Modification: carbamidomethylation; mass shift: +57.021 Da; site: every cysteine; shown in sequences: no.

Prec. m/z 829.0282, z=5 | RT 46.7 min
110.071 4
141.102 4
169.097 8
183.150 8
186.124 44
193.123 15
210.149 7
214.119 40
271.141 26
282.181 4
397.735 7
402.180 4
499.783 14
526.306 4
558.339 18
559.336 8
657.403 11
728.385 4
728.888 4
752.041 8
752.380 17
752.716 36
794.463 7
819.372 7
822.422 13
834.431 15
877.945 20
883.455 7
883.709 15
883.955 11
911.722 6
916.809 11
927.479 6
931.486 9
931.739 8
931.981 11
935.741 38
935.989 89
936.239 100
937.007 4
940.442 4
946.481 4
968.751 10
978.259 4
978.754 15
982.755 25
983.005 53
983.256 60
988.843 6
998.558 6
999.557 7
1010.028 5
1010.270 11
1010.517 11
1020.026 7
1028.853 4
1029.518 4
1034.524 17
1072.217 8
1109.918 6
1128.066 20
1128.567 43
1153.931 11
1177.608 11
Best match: NVGMPIAMLLHTDGAHERPGGDATVTISHRYTPKEQLK
Posterior probability: 0.60
Neutral mass: 4140.105 Da
Assignments:
ion	m/z
immonium H	110.071
a2	186.124
b2	214.119
b3	271.141
b4	402.180
b15-H2O^2	752.380
y25^3	916.809
b9	927.479
y27^3	988.843
y28^3	1034.524
y29^3	1072.217
y30^3	1109.918
b11	1177.608

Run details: The sample under study is from Homo sapiens. The proteins had been digested by trypsin. These are HCD spectra.